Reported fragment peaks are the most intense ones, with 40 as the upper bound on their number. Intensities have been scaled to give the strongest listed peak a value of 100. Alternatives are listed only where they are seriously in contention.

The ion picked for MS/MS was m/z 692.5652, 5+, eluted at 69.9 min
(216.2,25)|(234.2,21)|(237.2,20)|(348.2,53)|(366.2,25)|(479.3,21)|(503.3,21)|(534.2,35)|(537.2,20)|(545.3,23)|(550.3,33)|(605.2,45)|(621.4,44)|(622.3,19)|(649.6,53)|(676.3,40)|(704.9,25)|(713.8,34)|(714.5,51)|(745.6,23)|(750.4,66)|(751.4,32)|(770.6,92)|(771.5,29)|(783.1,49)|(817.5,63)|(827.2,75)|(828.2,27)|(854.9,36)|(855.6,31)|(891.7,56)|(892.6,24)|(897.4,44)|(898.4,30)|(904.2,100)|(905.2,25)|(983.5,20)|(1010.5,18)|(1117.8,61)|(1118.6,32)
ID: VHELAAEFISKPQNLEILEGEKAEFVCSISK
Probability: 0.99
Alternative assignments: none found
Elemental formula: C155H248N38O49S
Calculated mass: 3457.7803 Da
Precursor mass error: +2.7 ppm
Bond coverage: 16 of 30
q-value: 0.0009
Protein: Titin (TTN, Q8WZ42)
Protein positions: 13474-13504
Taxon: Homo sapiens
Fragment matches: y2-H2O 216.2 | y2 234.2 | b2 237.2 | b3-H2O 348.2 | b3 366.2 | b4 479.3 | y5 537.2 | b5 550.3 | b6 621.4 | b6 13C 622.3 | y20+++ 745.6 | b7 750.4 | b7 13C 751.4 | y14++ 770.6 | b14++ 783.1 | y22+++ 817.5 | y15++ 827.2 | y23+++ 854.9 | y16++ 891.7 | b8 897.4 | b8 13C 898.4 | b16++ 904.2 | y9 983.5 | b9 1010.5 | y20++ 1117.8

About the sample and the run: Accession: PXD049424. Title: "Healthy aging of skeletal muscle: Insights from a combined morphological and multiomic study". Source organism: Homo sapiens. Protein digestion was performed with trypsin. MS/MS on Orbitrap Fusion Lumos, fragmentation by HCD. Low-resolution MS/MS; allow 0.5 m/z on fragment masses.